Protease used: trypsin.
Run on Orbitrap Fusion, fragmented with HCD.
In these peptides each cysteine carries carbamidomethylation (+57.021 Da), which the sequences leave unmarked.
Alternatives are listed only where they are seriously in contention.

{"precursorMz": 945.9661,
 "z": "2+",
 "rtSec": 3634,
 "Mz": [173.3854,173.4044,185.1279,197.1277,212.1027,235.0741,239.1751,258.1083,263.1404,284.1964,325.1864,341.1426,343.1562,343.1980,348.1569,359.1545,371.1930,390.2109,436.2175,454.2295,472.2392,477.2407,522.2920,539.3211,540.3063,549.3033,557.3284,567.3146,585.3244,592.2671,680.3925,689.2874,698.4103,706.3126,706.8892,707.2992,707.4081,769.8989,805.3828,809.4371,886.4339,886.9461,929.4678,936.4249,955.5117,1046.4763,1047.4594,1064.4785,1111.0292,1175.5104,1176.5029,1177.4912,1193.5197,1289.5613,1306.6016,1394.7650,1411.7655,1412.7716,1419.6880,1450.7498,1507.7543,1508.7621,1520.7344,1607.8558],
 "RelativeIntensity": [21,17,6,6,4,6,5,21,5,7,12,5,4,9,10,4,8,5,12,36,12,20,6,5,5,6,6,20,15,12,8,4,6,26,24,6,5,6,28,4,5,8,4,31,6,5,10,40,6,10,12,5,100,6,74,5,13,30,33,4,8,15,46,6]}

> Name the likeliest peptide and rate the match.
{"EGAITLIEQMVNDSQSR": "99%"}

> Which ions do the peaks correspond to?
- 185.1279: internal AI
- 258.1083: b3
- 343.1980: a4
- 371.1930: b4
- 390.2109: y3
- 454.2295: b5-18
- 472.2392: b5
- 477.2407: y4
- 557.3284: a6
- 567.3146: b6-18
- 585.3244: b6
- 592.2671: y5
- 680.3925: b7-18
- 689.2874: y6-17
- 698.4103: b7
- 706.3126: y6
- 805.3828: y7
- 809.4371: b8-18
- 936.4249: y8
- 955.5117: b9
- 1046.4763: y9-18
- 1047.4594: y9-17
- 1064.4785: y9
- 1175.5104: y10-18
- 1176.5029: y10-17
- 1193.5197: y10
- 1306.6016: y11
- 1419.6880: y12
- 1520.7344: y13

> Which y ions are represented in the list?
y3, y4, y5, y6, y7, y8, y9, y10, y11, y12 and y13.

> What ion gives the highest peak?
m/z 1193.5197 is due to y10, that is, the last 10 residues (EQMVNDSQSR), charge 1+.

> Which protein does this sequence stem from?
Cell wall synthesis protein Wag31 (FEAC_18950, A0A0D8FTG4), residues 556 to 572.